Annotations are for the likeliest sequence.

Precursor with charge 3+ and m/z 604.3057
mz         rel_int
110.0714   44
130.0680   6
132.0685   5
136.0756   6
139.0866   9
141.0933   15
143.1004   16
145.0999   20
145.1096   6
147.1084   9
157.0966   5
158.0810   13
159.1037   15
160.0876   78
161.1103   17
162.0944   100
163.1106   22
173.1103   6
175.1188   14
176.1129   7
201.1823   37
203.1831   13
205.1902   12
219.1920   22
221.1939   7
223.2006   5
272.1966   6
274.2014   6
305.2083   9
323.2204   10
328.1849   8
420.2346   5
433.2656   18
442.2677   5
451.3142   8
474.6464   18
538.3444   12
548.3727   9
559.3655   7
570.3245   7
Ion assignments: 451.3142 [y1]; 538.3444 [y2]; 433.2656 [b1]; 570.3245 [b2]; 110.0714 [imm. H]; 136.0756 [imm. Y]
Candidates, best first:
* [iTRAQ8plex]-QHYNC[Carbamidomethyl]EHSK[iTRAQ8plex], 35%
* anything else, 65%
Precursor neutral mass: 1809.895 Da

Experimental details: Sample source (organism): Homo sapiens. The digestion used trypsin. The instrument in this experiment was Q Exactive.